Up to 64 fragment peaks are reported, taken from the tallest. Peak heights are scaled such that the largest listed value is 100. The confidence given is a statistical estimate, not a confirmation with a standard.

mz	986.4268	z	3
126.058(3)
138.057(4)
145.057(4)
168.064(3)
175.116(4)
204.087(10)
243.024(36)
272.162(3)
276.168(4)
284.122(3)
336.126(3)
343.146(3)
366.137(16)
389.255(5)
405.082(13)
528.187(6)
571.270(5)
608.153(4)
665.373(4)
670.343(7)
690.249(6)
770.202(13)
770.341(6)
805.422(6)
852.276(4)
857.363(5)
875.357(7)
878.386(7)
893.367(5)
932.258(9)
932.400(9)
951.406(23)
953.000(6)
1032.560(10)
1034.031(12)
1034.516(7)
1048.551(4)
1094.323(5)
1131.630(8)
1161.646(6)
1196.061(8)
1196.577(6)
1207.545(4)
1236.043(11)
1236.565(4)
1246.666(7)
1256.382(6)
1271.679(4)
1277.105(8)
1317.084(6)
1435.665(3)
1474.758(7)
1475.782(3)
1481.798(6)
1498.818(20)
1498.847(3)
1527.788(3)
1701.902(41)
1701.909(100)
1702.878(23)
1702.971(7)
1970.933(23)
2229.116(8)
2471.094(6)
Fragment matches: nothing assigned
Putative peptide: no confident match
Precursor neutral mass: 2956.259 Da

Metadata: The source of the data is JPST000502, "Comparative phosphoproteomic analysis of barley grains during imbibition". Experimental condition: organism: Hordeum vulgare; strain: Golden Promise; material: embryo; extract: phosphopeptide enrichment (HAMMOC, titania). The protease here was trypsin. The mass spectrometer used for acquisition was TripleTOF 5600.